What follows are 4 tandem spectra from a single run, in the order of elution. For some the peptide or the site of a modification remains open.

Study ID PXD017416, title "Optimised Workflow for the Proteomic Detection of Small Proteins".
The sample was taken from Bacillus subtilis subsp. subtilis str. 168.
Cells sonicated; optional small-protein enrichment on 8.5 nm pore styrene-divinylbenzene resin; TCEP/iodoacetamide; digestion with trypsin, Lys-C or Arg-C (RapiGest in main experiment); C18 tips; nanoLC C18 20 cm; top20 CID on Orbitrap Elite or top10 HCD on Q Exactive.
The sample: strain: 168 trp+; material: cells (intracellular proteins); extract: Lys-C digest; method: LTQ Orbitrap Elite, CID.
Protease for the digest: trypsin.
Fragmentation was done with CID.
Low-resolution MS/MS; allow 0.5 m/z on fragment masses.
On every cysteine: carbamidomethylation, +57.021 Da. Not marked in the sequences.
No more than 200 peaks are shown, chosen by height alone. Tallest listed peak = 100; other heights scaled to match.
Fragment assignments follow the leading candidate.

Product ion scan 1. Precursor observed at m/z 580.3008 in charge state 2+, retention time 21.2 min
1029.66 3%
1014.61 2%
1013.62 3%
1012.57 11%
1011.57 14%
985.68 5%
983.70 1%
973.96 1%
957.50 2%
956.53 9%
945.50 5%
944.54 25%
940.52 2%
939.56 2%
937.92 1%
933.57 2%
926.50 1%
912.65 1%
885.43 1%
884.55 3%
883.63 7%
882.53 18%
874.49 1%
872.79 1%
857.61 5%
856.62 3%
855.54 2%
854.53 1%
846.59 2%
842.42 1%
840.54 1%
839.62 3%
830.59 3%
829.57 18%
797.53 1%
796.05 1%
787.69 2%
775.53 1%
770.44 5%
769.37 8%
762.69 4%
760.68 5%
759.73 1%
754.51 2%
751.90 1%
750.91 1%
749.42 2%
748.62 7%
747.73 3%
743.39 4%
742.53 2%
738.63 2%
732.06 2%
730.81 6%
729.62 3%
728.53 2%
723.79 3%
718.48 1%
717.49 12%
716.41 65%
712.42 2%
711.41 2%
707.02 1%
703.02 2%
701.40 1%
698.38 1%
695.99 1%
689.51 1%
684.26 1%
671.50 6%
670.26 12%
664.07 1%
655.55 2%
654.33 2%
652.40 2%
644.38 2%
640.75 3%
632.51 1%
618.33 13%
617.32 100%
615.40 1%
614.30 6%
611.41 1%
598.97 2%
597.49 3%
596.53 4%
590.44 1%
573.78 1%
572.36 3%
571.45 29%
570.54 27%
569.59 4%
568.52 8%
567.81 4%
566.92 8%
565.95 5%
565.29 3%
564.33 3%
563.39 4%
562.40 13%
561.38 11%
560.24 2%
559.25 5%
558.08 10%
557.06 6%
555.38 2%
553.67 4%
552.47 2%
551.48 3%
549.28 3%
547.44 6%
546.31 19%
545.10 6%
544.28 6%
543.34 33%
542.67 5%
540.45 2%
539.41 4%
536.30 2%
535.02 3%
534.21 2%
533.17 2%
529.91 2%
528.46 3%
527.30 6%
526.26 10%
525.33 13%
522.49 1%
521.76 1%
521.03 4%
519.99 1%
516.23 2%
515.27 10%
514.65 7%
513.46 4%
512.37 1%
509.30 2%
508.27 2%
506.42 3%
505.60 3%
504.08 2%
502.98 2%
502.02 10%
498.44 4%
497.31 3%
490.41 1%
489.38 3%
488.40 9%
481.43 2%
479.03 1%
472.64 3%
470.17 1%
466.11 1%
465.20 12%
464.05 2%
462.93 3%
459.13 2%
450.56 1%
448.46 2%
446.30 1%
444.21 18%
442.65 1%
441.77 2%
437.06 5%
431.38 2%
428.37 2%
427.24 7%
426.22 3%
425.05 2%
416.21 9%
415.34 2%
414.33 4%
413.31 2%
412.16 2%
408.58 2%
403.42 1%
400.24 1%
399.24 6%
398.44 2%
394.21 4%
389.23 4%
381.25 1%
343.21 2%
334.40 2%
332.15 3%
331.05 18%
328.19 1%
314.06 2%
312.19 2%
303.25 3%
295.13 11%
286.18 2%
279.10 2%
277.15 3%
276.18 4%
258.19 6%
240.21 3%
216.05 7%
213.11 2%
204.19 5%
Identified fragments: none made
Candidates: no reliable match

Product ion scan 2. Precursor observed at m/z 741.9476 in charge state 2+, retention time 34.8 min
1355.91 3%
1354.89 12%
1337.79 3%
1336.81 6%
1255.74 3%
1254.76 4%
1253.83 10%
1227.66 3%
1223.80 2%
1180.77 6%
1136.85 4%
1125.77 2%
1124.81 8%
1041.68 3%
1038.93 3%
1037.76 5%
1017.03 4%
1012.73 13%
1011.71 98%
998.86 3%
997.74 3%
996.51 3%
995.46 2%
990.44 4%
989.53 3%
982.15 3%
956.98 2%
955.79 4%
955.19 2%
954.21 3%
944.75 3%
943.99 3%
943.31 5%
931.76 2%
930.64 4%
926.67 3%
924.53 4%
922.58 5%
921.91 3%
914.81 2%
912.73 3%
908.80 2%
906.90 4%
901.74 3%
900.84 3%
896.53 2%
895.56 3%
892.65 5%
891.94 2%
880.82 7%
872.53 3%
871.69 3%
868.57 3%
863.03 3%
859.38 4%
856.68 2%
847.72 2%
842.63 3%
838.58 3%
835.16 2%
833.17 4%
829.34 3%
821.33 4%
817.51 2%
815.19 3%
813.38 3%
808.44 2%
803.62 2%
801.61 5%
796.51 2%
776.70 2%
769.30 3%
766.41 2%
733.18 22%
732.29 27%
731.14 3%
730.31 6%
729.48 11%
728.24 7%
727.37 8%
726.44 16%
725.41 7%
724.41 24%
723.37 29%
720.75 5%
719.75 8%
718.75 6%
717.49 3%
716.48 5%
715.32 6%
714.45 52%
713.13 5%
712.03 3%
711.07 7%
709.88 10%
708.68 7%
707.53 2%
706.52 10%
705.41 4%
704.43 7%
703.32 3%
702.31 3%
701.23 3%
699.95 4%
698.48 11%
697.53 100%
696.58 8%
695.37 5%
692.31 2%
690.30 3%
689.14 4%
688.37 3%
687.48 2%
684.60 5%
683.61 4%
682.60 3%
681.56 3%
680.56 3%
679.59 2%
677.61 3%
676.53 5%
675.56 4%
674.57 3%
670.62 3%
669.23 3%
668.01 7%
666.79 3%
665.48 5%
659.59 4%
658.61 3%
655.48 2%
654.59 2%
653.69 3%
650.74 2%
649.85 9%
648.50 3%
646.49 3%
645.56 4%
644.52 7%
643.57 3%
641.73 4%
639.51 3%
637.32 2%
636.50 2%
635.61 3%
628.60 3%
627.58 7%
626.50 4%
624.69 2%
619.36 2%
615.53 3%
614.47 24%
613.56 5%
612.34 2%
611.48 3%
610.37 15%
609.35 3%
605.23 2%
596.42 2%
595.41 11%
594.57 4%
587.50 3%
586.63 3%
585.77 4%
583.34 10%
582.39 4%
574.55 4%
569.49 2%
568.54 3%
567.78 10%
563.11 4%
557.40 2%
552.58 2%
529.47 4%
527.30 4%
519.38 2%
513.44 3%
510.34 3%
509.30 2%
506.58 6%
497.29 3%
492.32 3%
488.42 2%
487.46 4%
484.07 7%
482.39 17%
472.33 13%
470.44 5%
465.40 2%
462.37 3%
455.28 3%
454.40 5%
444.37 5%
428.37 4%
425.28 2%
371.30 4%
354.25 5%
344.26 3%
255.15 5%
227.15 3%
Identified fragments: [(687.48, "y6"), (1011.71, "y9"), (1124.81, "y10"), (1253.83, "y11"), (1354.89, "y12"), (472.33, "b4"), (796.51, "b7"), (1037.76, "b9"), (1223.80, "b11"), (665.48, "b6-NH3"), (444.37, "a4"), (1012.73, "y9 isotope"), (1038.93, "b9 isotope"), (1125.77, "y10 isotope"), (1254.76, "y11 isotope"), (1355.91, "y12 isotope")]
Candidates:
1. KTEIPINQIVSIK [high]

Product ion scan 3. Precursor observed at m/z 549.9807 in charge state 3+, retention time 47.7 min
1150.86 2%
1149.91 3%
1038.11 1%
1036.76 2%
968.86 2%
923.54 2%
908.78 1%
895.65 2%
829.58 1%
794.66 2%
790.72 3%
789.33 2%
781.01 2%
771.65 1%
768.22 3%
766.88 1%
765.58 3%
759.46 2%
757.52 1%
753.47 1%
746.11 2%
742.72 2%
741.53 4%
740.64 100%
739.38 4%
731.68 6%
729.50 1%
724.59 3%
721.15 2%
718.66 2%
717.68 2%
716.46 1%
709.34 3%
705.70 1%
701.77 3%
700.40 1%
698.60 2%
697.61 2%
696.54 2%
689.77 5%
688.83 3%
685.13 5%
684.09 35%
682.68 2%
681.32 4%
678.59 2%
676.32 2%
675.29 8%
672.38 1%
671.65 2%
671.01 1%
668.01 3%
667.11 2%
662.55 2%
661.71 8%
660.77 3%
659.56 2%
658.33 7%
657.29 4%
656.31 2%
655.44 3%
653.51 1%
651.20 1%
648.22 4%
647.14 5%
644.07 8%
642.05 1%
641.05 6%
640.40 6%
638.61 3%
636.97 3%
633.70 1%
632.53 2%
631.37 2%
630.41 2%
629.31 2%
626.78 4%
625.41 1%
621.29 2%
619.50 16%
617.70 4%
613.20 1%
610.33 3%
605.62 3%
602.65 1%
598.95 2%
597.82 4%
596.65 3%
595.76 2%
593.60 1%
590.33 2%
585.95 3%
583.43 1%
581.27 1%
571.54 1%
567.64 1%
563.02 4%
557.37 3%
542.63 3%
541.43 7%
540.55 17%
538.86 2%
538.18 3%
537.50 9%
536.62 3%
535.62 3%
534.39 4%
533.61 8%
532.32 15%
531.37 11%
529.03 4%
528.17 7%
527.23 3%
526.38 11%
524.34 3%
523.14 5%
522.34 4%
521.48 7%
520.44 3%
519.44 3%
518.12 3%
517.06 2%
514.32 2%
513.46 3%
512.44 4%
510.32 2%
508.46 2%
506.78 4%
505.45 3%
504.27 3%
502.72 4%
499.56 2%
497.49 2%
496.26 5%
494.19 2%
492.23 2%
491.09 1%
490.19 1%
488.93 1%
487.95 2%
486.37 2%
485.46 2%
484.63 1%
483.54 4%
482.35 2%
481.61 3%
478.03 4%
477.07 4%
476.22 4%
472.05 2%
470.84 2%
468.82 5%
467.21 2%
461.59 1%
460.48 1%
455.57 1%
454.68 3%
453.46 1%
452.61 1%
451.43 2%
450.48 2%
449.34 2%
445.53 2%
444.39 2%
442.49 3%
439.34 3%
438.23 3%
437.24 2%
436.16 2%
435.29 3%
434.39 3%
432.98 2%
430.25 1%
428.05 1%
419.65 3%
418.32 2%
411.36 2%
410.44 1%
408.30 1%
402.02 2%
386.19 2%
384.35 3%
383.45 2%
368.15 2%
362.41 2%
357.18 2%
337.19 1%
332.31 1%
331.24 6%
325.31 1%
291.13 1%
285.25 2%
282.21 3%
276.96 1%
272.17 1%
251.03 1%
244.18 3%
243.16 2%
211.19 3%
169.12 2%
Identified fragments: [(331.24, "y3"), (444.39, "y4"), (557.37, "y5"), (619.50, "y11++"), (684.09, "y12++"), (740.64, "y13++"), (169.12, "b2"), (282.21, "b3"), (540.55, "y5-NH3"), (537.50, "b10-H2O++"), (675.29, "y12-H2O++ or y12-NH3++"), (541.43, "y5-NH3 isotope")]
Candidates:
1. (+26)-AALELSEHITLIPSK [fairly high]

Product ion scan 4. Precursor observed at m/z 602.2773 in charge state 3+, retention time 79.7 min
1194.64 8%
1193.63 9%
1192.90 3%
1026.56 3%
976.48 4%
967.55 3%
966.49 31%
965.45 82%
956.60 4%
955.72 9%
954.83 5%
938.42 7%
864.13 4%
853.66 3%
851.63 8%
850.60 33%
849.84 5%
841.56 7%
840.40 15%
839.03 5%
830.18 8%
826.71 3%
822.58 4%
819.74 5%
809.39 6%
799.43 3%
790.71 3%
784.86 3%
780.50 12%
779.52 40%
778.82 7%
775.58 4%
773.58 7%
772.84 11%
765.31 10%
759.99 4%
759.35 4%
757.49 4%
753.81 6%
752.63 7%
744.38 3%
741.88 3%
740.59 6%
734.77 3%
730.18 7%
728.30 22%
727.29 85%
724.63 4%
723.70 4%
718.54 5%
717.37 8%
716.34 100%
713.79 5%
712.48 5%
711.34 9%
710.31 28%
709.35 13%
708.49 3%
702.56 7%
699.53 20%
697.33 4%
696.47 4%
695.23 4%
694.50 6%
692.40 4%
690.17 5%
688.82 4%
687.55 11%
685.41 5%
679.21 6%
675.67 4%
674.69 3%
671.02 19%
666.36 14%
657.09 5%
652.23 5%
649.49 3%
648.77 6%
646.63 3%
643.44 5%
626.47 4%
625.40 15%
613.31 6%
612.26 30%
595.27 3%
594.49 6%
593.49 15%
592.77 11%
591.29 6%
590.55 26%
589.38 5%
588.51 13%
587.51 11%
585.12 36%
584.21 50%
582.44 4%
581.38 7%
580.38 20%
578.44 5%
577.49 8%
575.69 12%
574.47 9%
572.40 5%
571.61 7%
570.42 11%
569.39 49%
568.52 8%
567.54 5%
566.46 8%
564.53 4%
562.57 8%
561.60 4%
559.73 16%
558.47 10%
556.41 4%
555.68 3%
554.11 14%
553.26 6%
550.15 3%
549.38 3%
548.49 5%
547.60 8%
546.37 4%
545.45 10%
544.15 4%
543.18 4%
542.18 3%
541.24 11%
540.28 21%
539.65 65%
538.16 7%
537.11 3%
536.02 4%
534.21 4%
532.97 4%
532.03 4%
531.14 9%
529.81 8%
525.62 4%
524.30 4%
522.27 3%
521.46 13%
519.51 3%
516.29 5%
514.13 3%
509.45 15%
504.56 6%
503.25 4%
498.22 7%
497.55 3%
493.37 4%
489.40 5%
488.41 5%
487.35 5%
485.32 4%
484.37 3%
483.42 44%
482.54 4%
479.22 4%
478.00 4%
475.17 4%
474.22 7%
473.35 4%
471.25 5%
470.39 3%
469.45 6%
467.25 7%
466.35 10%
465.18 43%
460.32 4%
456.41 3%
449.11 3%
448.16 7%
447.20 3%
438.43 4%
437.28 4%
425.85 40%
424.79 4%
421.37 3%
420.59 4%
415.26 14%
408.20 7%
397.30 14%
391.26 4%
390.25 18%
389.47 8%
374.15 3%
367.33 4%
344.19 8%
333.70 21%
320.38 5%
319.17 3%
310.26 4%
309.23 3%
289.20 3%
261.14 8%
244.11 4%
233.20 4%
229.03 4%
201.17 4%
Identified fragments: [(261.14, "y2"), (408.20, "y3"), (465.18, "y4"), (612.26, "y5"), (727.29, "y6"), (840.40, "y7"), (498.22, "b4"), (569.39, "b5"), (666.36, "b6"), (779.52, "b7"), (850.60, "b8"), (425.85, "b8++"), (965.45, "b9"), (483.42, "b9++"), (539.65, "b10++"), (1193.63, "b11"), (671.02, "b12++"), (699.53, "b13++"), (772.84, "b14++"), (830.18, "b15++"), (588.51, "b11-H2O++"), (390.25, "y3-H2O or b7++"), (466.35, "y4 isotope"), (570.42, "b5 isotope"), (613.31, "y5 isotope"), (728.30, "y6 isotope"), (780.50, "b7 isotope"), (841.56, "y7 isotope"), (851.63, "b8 isotope"), (966.49, "b9 isotope"), (1194.64, "b11 isotope")]
Candidates:
1. (+26)-LWGDAPLADLDFGM(ox)NQ [medium]